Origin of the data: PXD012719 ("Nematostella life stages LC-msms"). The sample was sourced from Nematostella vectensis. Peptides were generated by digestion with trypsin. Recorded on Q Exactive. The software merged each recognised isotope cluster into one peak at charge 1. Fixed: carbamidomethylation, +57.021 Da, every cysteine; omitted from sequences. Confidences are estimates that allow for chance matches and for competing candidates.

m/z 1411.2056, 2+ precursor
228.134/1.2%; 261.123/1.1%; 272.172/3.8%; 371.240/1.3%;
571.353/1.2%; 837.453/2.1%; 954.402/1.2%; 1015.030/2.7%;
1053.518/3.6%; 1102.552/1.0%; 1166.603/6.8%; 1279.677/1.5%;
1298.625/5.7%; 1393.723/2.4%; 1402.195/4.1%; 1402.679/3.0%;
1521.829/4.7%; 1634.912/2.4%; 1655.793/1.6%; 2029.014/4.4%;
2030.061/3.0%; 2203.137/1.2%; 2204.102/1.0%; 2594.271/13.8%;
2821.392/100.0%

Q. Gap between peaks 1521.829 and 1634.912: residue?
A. Between the peaks lies a gap of 113.083, matching leucine or isoleucine (L/I), for which the residue mass is 113.084.

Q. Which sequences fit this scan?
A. INPYMSSPCHIELILSEHETVVPR
ID confidence: near certain
Close rivals: none

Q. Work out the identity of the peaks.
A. precursor = 2821.392 | y(22) = 2594.271 | y(10) = 1166.603 | y(13) = 1521.829 | precursor-18^2 = 1402.195 | y(2) = 272.172 | y(9) = 1053.518 | precursor-17^2 = 1402.679 | y(17)^2 = 1015.030 | y(14) = 1634.912 | y(7) = 837.453 | b(14) = 1655.793 | y(11) = 1279.677 | y(3) = 371.240 | y(19) = 2203.137 | b(2) = 228.134 | y(5) = 571.353

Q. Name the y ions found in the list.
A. y2, y3, y5, y7, y9, y10, y11, y13, y14, y17, y19 and y22.

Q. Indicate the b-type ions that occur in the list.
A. b2 and b14.

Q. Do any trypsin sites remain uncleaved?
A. Zero missed sites.

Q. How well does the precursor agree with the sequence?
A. The m/z should be 1411.2042 in theory, so the error is +1.0 ppm.